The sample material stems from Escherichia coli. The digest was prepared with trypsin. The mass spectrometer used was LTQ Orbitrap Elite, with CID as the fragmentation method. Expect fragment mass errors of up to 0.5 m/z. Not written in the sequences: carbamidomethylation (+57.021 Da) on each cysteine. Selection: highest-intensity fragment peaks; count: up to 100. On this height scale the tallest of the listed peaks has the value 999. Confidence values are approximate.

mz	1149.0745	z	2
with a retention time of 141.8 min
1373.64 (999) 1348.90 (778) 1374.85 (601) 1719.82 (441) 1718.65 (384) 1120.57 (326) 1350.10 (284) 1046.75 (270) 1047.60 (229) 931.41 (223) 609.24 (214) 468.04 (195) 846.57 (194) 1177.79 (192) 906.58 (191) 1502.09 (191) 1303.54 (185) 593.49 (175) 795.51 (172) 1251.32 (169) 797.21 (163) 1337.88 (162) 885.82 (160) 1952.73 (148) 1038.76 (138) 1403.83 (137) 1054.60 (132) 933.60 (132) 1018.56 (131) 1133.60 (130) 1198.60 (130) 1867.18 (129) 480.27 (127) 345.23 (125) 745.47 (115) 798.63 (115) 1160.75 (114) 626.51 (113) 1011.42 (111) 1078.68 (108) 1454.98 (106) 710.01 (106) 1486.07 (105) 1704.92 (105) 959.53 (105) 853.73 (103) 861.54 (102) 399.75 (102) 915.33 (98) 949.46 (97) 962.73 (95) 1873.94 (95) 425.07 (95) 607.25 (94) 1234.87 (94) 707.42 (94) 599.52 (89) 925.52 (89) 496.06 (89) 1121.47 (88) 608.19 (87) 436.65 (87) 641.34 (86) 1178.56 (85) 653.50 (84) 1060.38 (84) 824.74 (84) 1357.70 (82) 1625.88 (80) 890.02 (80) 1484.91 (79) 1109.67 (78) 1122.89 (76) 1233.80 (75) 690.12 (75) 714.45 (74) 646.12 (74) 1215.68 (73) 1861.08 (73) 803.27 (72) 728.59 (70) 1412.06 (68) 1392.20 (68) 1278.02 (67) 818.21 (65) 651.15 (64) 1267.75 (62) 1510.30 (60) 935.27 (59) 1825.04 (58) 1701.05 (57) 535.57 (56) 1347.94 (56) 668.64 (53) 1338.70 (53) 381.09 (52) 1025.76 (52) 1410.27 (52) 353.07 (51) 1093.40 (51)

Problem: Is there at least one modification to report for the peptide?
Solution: Modifications to report: none.

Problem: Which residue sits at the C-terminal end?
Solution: Arginine (R)

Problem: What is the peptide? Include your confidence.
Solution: STGADFGCQPVMSLTSSLIAVR
Certainty: 99%
Not ruled out: nothing close

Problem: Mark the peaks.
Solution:
y3: 345.23
y7-NH3: 728.59
y7: 745.47
y8: 846.57
b9-H2O: 906.58
y17^2+: 933.60
y9: 959.53
y10: 1046.75
b11: 1120.57
b11 isotope: 1121.47
y11-NH3: 1160.75
y11: 1177.79
y13: 1373.64
y14-NH3: 1484.91
y14: 1502.09
y16-H2O: 1701.05
y16: 1718.65
y16 isotope: 1719.82